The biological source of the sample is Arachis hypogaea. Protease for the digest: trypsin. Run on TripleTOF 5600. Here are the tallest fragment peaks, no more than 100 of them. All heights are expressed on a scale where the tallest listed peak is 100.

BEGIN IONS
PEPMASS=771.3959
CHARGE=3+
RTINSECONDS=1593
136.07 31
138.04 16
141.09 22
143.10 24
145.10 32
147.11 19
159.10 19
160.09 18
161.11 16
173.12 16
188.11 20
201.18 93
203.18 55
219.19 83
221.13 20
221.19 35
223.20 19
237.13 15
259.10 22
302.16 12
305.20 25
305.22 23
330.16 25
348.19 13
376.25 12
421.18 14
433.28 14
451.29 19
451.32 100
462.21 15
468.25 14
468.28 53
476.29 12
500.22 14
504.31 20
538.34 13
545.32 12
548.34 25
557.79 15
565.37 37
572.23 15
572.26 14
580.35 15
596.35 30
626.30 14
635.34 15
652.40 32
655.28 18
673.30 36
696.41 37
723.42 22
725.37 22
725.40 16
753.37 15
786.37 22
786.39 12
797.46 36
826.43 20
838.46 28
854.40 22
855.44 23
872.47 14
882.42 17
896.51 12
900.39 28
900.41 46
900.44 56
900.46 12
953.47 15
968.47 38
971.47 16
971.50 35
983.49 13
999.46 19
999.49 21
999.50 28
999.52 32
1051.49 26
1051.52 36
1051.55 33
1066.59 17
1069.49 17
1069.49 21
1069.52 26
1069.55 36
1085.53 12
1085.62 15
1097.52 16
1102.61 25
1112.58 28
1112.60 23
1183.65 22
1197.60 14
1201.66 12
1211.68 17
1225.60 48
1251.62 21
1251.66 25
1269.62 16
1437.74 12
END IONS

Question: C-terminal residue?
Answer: K, lysine.

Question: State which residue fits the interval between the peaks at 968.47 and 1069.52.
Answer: Here the gap is 101.05, a match for threonine (T) with its residue mass of 101.05.

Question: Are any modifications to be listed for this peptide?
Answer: Yes, the peptide is modified: an iTRAQ 8-plex tag on the N-terminus and an iTRAQ 8-plex tag on K14.

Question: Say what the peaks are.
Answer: 451.32 y_1 +K[iTRAQ8plex], 565.37 y_2 +N, 696.41 y_3 +M, 797.46 y_4 +T, 896.51 y_5 +V, 468.28 b_1 +[iTRAQ8plex]-Y, 596.35 b_2 +Q, 725.37 b_3 +E, 968.47 b_5 +EN, 1069.52 b_6 +T, 1269.62 b_8 +VT, 548.34 y_2-NH3, 1051.49 b_6-H2O, 1251.62 b_8-H2O, 136.07 imm Y

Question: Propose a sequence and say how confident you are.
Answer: [iTRAQ8plex]-YQEENTVTFVTMNK[iTRAQ8plex]
How sure: high
Close rivals: none